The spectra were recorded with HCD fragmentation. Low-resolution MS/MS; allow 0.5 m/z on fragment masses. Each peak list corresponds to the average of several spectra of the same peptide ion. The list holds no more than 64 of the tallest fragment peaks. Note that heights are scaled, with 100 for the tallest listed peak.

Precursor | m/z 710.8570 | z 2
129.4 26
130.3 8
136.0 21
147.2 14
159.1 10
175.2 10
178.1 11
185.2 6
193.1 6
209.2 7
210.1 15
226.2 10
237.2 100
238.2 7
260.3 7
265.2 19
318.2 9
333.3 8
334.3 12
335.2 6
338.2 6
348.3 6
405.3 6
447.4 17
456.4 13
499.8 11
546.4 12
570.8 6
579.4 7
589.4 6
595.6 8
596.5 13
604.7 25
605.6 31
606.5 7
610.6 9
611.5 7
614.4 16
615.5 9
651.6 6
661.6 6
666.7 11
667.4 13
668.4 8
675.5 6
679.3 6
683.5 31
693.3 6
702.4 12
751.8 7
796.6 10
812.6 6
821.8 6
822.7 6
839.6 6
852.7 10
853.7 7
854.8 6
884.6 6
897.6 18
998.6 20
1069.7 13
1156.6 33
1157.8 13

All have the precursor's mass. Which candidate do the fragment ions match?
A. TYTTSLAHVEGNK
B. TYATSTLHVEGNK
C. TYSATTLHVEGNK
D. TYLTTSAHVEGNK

C

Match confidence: confident
Fragment ions: 147.2 [y1], 237.2 [a2], 265.2 [b2], 318.2 [y3], 333.3 [y6-18^2], 334.3 [b3-18], 405.3 [b4-18], 447.4 [y4], 499.8 [y9^2], 546.4 [y5], 683.5 [y6], 796.6 [y7], 897.6 [y8], 998.6 [y9], 1069.7 [y10], 1156.6 [y11], 1157.8 [y11 M+1]